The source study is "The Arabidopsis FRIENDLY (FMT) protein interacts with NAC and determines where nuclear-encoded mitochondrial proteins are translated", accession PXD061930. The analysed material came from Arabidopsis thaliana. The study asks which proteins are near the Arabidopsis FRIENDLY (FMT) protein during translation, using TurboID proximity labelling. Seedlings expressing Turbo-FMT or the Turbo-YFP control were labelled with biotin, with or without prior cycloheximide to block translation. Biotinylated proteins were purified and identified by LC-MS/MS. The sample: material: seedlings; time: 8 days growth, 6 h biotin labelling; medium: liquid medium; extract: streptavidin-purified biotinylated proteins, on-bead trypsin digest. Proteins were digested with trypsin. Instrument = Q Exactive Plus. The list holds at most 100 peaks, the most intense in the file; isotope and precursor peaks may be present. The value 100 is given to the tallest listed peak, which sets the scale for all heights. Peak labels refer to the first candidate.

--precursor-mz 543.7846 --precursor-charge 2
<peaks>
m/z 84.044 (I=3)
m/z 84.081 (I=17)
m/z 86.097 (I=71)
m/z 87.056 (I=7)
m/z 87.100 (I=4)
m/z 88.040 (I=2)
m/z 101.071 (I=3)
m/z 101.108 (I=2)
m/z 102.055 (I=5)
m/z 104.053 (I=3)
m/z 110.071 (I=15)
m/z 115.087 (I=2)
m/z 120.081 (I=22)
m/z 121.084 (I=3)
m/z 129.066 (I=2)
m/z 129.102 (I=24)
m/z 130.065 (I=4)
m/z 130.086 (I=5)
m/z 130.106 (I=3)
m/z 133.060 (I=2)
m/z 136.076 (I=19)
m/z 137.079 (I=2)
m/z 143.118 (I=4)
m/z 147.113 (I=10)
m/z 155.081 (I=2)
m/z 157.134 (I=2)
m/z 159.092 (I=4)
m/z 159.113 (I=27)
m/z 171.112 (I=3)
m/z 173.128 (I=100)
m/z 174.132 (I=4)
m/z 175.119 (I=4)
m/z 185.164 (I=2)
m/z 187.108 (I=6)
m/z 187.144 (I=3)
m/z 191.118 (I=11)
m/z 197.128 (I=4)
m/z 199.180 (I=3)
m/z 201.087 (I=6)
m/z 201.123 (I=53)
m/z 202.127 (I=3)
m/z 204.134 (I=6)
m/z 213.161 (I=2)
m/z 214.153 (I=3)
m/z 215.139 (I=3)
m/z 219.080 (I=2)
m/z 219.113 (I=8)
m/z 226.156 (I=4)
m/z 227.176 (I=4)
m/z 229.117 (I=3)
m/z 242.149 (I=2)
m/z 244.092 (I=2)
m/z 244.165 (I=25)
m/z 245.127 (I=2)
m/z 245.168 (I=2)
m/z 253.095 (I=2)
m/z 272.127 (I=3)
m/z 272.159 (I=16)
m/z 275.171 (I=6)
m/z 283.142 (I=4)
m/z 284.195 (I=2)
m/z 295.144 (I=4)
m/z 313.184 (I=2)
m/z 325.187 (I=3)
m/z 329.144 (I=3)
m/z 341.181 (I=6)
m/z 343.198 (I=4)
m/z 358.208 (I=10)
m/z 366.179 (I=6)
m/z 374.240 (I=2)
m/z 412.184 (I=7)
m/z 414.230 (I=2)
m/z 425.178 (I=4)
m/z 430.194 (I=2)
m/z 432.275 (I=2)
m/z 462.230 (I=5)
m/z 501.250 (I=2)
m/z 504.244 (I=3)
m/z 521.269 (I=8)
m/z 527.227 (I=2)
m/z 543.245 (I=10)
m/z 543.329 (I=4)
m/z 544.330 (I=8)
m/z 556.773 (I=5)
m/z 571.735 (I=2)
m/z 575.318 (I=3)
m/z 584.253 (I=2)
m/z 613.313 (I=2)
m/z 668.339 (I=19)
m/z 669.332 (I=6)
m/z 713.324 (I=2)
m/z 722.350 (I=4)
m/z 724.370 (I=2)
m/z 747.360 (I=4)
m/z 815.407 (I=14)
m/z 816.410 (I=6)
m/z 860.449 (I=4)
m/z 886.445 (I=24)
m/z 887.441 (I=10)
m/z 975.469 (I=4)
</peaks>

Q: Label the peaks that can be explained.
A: 147.113: y1 +K, 244.165: y2 +P, 358.208: y3 +N, 521.269: y4 +Y, 668.339: y5 +F, 815.407: y6 +F, 886.445: y7 +A, 201.123: b2 +SL, 272.159: b3 +A, 129.102: y1-H2O, 130.086: y1-NH3, 226.156: y2-H2O, 341.181: y3-NH3, 504.244: y4-NH3, 173.128: a2, 191.118: AF-CO internal, 219.113: AF internal, 295.144: FF internal, 366.179: AFF internal, 425.178: FYN internal, 84.081: K-NH3 immonium, 86.097: L/I immonium, 87.056: N immonium, 101.108: K immonium, 120.081: F immonium, 136.076: Y immonium, 87.100: L/I immonium 13C, 121.084: F immonium 13C, 130.106: y1-H2O 13C, 137.079: Y immonium 13C, 174.132: a2 13C, 202.127: b2 13C, 245.168: y2 13C, 816.410: y6 13C, 887.441: y7 13C

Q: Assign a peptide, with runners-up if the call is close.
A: SLAFFYNPK 99%

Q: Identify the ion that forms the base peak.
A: Peak at m/z 173.128, assigned a2: the first 2 residues (SL), charge 1+, minus CO.